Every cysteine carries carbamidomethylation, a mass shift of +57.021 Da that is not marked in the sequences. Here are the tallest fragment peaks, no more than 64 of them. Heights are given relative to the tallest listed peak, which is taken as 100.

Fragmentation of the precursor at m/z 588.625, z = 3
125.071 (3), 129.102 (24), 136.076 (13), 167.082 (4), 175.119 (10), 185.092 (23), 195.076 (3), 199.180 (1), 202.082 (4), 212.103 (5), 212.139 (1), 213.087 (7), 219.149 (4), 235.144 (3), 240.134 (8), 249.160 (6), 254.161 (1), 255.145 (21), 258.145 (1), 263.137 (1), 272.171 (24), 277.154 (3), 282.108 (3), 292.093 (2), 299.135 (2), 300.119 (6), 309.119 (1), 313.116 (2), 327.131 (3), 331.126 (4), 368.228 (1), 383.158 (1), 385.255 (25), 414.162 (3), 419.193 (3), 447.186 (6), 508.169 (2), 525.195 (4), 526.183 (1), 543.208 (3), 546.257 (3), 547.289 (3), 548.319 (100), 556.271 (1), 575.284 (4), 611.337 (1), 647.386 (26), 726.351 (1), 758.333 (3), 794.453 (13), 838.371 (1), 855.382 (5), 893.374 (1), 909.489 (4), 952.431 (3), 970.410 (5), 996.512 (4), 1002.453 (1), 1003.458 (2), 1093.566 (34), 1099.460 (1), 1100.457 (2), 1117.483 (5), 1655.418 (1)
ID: DPNSEKPSDFVYLPR, very strong
Mods: none | Matched intensity: 87% | Backbone bonds with an ion: 13 of 14 | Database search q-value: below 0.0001 | Residues whose order the peaks leave open: D1-P2
Peak assignments: 548.319 y4+, 1093.566 y9+, 647.386 y5+, 385.255 y3+, 272.171 y2+, 185.092 a2+, 255.145 y2-NH3+, 794.453 y6+, 136.076 imm(Y), 175.119 y1+, 240.134 int EK-H2O, 213.087 b2+, 447.186 int PSDF, 300.119 int PSD, 249.160 int YL-CO, 970.410 b9+, 855.382 b8+, 212.103 int PN, 1117.483 b10+, 202.082 int NS, 996.512 y8+, 909.489 y7+, 525.195 b5-H2O+, 331.126 int NSE, 195.076 b2-H2O+, 546.257 int PSDFV, 414.162 b4+, 419.193 b8-H2O++, 543.208 b5+, 277.154 int YL, 547.289 y9++, 327.131 b3+, 282.108 int PSD-H2O, 235.144 int VY-CO, 1100.457 b10-NH3+, 299.135 a3+, 313.116 int NSE-H2O, 368.228 y3-NH3+, 309.119 b3-H2O+, 254.161 y2-H2O+, 556.271 int PNSEK, 611.337 y10++, 526.183 b5-NH3+, 263.137 int VY, 1099.460 b10-H2O+, 258.145 int EK

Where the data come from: This sample is of Glycine max origin. Soybean seeds were inoculated with the rhizobacteria Rhizobium sp. SL42, Hydrogenophaga sp. SL48, or both, with or without Bradyrhizobium japonicum, and grown under optimal or 150 mM NaCl conditions. Leaf proteomes were compared between inoculated and control plants to study growth promotion and salt stress responses. Sample conditions: material: leaf; setting: growth chamber, vermiculite; time: 28 days after planting. Protein cleavage by trypsin. MS/MS acquired on Q Exactive HF.